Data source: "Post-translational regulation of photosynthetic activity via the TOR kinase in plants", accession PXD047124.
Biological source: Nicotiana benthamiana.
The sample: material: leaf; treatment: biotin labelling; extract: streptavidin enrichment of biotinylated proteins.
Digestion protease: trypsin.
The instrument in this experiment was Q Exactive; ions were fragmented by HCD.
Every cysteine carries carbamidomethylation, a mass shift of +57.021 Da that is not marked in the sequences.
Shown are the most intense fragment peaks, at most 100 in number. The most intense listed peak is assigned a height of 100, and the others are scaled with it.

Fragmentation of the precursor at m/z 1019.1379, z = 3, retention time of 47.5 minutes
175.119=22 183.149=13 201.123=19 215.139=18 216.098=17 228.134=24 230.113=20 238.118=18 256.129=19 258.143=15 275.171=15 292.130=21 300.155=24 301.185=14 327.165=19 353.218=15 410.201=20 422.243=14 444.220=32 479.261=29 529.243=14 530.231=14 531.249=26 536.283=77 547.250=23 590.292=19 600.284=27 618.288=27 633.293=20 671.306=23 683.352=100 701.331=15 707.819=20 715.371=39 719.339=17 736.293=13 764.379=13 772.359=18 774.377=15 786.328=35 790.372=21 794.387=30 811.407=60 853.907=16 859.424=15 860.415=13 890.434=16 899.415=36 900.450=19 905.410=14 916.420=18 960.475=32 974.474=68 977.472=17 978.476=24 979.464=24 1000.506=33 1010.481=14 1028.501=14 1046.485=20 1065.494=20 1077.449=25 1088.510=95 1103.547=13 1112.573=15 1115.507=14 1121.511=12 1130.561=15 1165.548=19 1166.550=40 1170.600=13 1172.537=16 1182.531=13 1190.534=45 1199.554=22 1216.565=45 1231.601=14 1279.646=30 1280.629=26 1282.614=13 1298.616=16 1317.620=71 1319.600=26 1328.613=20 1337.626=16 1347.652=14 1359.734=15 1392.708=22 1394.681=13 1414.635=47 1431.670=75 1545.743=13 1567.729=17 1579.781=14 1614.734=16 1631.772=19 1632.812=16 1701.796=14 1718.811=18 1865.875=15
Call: SGFPSAATAGDDIFSSLNTQNYQFGGFQK, 0.99
Molecular formula: C136H195N35O46; Precursor mass error: -2.5 ppm; Intensity explained: 54%; Bonds covered: 20 of 28; Neutral mass: 3054.392 Da; Order taken from the database: S1-F3, P4-A6, G10-D12, S16-L17, Q28-K29
Assignments: 275.171 is y2 | 422.243 is y3 | 479.261 is y4 | 536.283 is y5 | 683.352 is y6 | 811.407 is y7 | 974.474 is y8 | 1088.510 is y9 | 1216.565 is y10 | 1317.620 is y11 | 1431.670 is y12 | 1631.772 is y14 | 1718.811 is y15 | 1865.875 is y16 | 292.130 is b3 | 547.250 is b6 | 618.288 is b7 | 719.339 is b8 | 790.372 is b9 | 1077.449 is b12 | 1190.534 is b13 | 258.143 is y2-NH3 | 794.387 is y7-NH3 | 1199.554 is y10-NH3 | 1414.635 is y12-NH3 | 707.819 is y12-NH3++ | 1614.734 is y14-NH3 | 1701.796 is y15-NH3 | 529.243 is b6-H2O | 600.284 is b7-H2O | 701.331 is b8-H2O | 772.359 is b9-H2O | 1319.600 is b14-H2O | 590.292 is a7 | 201.123 is int. SL | 216.098 is int. NT | 228.134 is int. LN | 230.113 is int. TQ | 238.118 is int. PSA-H2O | 256.129 is int. PSA | 327.165 is int. PSAA